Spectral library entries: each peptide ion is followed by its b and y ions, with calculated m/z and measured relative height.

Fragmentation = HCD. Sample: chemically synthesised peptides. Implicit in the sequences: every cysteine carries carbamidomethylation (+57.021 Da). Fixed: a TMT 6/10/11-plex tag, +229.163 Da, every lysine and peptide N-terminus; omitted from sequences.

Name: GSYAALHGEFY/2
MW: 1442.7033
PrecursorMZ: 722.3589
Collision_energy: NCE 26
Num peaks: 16
329.150 4 y2
465.256 24 b7 2+
493.766 27 b8 2+
515.214 1 y4
537.287 2 b3
558.288 100 b9 2+
608.324 6 b4
631.822 50 b10 2+
652.273 15 y5
679.361 24 b5
765.357 2 y6
792.445 48 b6
836.394 1 y7
929.504 7 b7
986.526 1 b8
1115.568 1 b9

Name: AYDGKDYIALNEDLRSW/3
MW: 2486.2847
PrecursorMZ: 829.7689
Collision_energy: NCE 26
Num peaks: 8
554.806 75 b6 2+
561.314 100 y4
579.298 75 b3
692.879 25 b8 2+
728.398 12 b9 2+
784.940 12 b10 2+
955.004 62 y14 2+
963.996 88 b13 2+

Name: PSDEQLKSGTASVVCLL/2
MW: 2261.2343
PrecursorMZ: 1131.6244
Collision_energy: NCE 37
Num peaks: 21
245.186 3 y2
405.217 3 y3
414.255 4 b2
529.282 36 b3
658.325 8 b4
672.382 8 b8 2+
700.893 8 b9 2+
751.417 23 b10 2+
786.383 10 b5
786.935 34 b11 2+
830.451 100 b12 2+
879.986 53 b13 2+
899.467 11 b6
929.520 48 b14 2+
1009.535 23 b15 2+
1066.077 5 b16 2+
1256.725 5 b7
1363.782 3 y11
1501.826 2 b10
1572.863 2 b11
1659.895 2 b12

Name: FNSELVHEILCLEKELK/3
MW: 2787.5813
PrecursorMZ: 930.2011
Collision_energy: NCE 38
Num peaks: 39
376.276 51 y1
377.239 17 b1
488.334 9 y4 2+
489.360 30 y2
491.282 16 b2
528.787 34 b7 2+
552.855 2 y5 2+
578.314 14 b3
593.309 52 b8 2+
609.397 6 y6 2+
618.402 21 y3
649.851 12 b9 2+
689.412 9 y7 2+
707.356 79 b4
745.954 6 y8 2+
786.408 4 b11 2+
802.497 8 y9 2+
820.440 95 b5
867.018 5 y10 2+
907.471 2 b13 2+
919.509 100 b6
935.547 11 y11 2+
975.660 19 y4
985.081 3 y12 2+
1056.568 17 b7
1086.100 3 b14 2+
1104.703 14 y5
1150.622 4 b15 2+
1185.610 21 b8
1206.682 4 y16 2+
1207.164 3 b16 2+
1217.787 12 y6
1298.694 8 b9
1377.818 16 y7
1411.778 4 b10
1490.902 13 y8
1603.986 6 y9
1733.028 5 y10
1870.087 2 y11

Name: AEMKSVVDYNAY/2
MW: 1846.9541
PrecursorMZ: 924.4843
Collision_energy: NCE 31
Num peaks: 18
253.118 1 y2
301.207 3 b1
430.250 4 b2
552.828 15 b6 2+
561.290 2 b3
602.362 15 b7 2+
659.876 100 b8 2+
741.407 20 b9 2+
798.429 65 b10 2+
833.947 29 b11 2+
918.548 2 b4
1005.580 3 b5
1104.649 3 b6
1203.717 3 b7
1318.744 5 b8
1418.719 1 y10
1481.807 2 b9
1547.761 1 y11

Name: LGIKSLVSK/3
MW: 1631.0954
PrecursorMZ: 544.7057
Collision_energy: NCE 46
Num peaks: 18
343.254 47 b1
376.276 58 y1
400.276 96 b2
435.812 24 b4 2+
463.308 100 y2
479.328 48 b5 2+
513.360 44 b3
535.871 24 b6 2+
560.379 17 y6 2+
562.376 59 y3
585.405 19 b7 2+
616.921 5 y7 2+
645.431 24 y8 2+
675.460 31 y4
762.492 50 y5
870.618 7 b4
957.650 6 b5
1289.856 7 y8

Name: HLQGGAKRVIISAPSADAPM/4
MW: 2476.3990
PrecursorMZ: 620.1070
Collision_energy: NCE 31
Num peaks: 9
247.111 73 y2
318.148 3 y3
597.377 13 b13 3+
658.739 8 b15 3+
682.418 5 b16 3+
720.760 100 b17 3+
744.439 39 b18 3+
895.562 3 b13 2+
1080.636 3 b17 2+